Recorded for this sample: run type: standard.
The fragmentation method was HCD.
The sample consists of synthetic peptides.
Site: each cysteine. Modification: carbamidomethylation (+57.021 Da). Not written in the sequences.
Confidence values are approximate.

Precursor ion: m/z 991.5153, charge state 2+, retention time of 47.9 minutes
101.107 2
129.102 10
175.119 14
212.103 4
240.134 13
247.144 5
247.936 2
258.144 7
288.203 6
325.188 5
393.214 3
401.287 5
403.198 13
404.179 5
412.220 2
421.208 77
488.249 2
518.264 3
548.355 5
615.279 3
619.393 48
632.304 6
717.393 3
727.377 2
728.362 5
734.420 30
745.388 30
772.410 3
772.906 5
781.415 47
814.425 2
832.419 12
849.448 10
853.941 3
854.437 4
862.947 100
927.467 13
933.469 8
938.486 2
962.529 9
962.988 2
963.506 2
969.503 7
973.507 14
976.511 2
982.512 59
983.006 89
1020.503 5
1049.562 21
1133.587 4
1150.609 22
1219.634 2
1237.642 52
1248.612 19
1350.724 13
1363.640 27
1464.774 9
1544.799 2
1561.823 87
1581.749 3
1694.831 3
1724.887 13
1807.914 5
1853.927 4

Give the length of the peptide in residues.
It contains 17 residues.

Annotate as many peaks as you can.
y1 175.119; y2 288.203; y3 401.287; y4 548.355; y5 619.393; y6 734.420; y7 849.448; y8 962.529; y9 1049.562; y10 1150.609; y11 1237.642; y12 1350.724; y13 1464.774; y14 1561.823; y14²⁺ 781.415; y15 1724.887; y15²⁺ 862.947; y16 1853.927; y16²⁺ 927.467; b2 258.144; b3 421.208; b4 518.264; b5 632.304; b6 745.388; b7 832.419; b8 933.469; b9 1020.503; b10 1133.587; b11 1248.612; b12 1363.640; b14 1581.749; b15 1694.831; b16 1807.914; y6-NH3 717.393; y11-H2O 1219.634; y14-NH3 1544.799; y14-H2O²⁺ 772.410; y14-NH3²⁺ 772.906; y15-H2O²⁺ 853.941; y15-NH3²⁺ 854.437; b2-H2O 240.134; b3-H2O 403.198; b3-NH3 404.179; b5-NH3 615.279; b6-H2O 727.377; b6-NH3 728.362; a1 101.107; a3 393.214; p-H2O²⁺ 982.512; p-NH3²⁺ 983.006; int PN 212.103; int PNL 325.188; int PNLS 412.220; int YPNL 488.249

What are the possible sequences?
KEYPNLSTSLDDAFLLR (99%)

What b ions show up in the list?
b2, b3, b4, b5, b6, b7, b8, b9, b10, b11, b12, b14, b15 and b16.

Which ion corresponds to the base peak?
The ion at m/z 862.947 is y15²⁺, corresponding to the last 15 residues (YPNLSTSLDDAFLLR), charge 2+.

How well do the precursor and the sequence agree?
m/z (calc) = 991.5151; error = +0.2 ppm.